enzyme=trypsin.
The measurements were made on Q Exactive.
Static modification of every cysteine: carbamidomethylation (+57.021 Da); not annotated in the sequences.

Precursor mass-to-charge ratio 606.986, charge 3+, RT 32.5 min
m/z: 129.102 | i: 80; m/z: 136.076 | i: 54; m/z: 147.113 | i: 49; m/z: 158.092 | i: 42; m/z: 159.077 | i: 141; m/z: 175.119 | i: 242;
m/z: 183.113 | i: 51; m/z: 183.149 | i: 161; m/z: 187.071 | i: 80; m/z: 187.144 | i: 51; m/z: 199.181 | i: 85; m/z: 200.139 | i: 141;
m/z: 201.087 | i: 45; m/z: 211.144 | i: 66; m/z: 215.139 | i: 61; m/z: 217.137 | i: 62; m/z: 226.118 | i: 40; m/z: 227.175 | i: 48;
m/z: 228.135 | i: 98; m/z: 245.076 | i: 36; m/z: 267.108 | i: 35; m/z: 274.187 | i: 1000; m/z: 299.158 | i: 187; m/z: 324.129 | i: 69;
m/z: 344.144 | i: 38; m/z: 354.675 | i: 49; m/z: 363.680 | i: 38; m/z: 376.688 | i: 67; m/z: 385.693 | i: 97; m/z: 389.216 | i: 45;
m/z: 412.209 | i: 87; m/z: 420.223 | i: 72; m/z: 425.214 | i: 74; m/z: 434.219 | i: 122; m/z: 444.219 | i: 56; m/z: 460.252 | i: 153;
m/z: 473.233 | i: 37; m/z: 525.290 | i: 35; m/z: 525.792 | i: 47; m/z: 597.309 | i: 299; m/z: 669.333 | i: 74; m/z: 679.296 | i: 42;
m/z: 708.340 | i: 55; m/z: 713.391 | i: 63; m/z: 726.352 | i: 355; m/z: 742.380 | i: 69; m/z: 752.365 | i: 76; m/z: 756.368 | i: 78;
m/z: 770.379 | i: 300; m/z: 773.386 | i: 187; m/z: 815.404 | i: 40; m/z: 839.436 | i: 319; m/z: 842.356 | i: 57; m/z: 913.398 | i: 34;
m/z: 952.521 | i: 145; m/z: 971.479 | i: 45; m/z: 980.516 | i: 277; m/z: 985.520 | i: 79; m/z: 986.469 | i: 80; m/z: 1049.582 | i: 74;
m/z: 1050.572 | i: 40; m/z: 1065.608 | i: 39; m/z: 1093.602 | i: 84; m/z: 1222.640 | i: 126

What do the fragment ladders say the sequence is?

The neutral mass is 1817.936 Da for the 3+ precursor at m/z 606.986.

y ions in order from the C-terminus, measured from water plus a proton (19.018):
y1 175.119: +156.101 = R
y2 274.187: +99.068 = V
y3 389.216: +115.029 = D
y4 460.252: +71.036 = A
y5 597.309: +137.057 = H
y6 726.352: +129.043 = E
y7 839.436: +113.084 = L/I
y8 952.521: +113.085 = L/I
y9 1049.582: +97.061 = P
From the end of the y ladder to the whole peptide (MH+): 769.36 = an unresolved gap

For the b series, read from the N-terminus and start from a proton (1.007):
b ion 187.071: +186.064 = a gap that may be W, or A + D, or E + G (this step gives no order)
b ion 444.219: +257.148 = a gap that may be E + K, or R + T (this step gives no order)
b ion 669.333: +225.114 = a gap that may be P + Q (this step gives no order)
b ion 770.379: +101.046 = T
b ion 980.516: +210.137 = a gap that may be L/I + P (this step gives no order)
b ion 1093.602: +113.086 = L/I
b ion 1222.640: +129.038 = E

Reading, N- to C-terminus: <gap 186.064><gap 257.148><gap 225.114>TPLLEHADVR (unresolved stretches are given as masses). Leu and Ile weigh the same, so both are written L.

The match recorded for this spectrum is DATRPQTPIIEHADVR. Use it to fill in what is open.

186.064 = DA (calculated 186.064)
257.148 = TR (calculated 257.149)
225.114 = PQ (calculated 225.111)
Total: 1817.938 Da calculated, 1817.936 Da from the precursor.

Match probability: 0.99
Peak assignments: y1-NH3+ = 158.09, a2+ = 159.08, y1+ = 175.12, int. PI-CO = 183.15, b2+ = 187.07, int. II-CO = 199.18, int. PI = 211.14, int. PQ = 226.12, int. II = 227.18, int. EH = 267.11, y2+ = 274.19, y5++ = 299.16, int. HAD = 324.13, y6-H2O++ = 354.68, y6++ = 363.68, b7-H2O++ = 376.69, b7++ = 385.69, y3+ = 389.22, y7++ = 420.22, b8-H2O++ = 425.21, b8++ = 434.22, b4+ = 444.22, y4+ = 460.25, y9++ = 525.29, y5+ = 597.31, b6+ = 669.33, y6-H2O+ = 708.34, y6+ = 726.35, a7+ = 742.38, b7-H2O+ = 752.37, b7+ = 770.38, b14++ = 773.39, y7+ = 839.44, y8+ = 952.52, b9+ = 980.52, y9+ = 1049.58, a10+ = 1065.61, b10+ = 1093.60, b11+ = 1222.64